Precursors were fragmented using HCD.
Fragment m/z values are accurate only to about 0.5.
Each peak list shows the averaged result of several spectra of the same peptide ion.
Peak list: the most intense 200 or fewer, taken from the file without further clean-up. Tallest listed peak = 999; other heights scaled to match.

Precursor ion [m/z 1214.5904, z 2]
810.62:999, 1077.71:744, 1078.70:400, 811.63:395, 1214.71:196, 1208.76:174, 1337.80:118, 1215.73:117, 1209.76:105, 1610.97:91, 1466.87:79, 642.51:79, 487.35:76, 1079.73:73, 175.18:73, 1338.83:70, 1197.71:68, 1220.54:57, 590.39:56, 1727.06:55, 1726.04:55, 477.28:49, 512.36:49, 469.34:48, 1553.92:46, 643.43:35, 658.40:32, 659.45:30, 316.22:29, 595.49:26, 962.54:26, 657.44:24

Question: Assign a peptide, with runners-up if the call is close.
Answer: LSMEELDGSEEMPGIPALPVSAR (firm)

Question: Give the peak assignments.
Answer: y1 175.18, y6 642.51, y8 810.62, y11 1077.71, y12 1208.76, y13 1337.80, y14 1466.87, y15 1553.92, y16 1610.97, y17 1726.04, b5 590.39, b9 962.54, b11 1220.54, y3-NH3 316.22, y5-NH3 512.36, y6 13C 643.43, y8 13C 811.63, y11 13C 1078.70, y12 13C 1209.76, y13 13C 1338.83, y17 13C 1727.06

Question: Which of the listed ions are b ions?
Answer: b5, b9 and b11.

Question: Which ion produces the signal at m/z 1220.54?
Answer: The m/z 1220.54 peak is b11, meaning the first 11 residues (LSMEELDGSEE), charge 1+.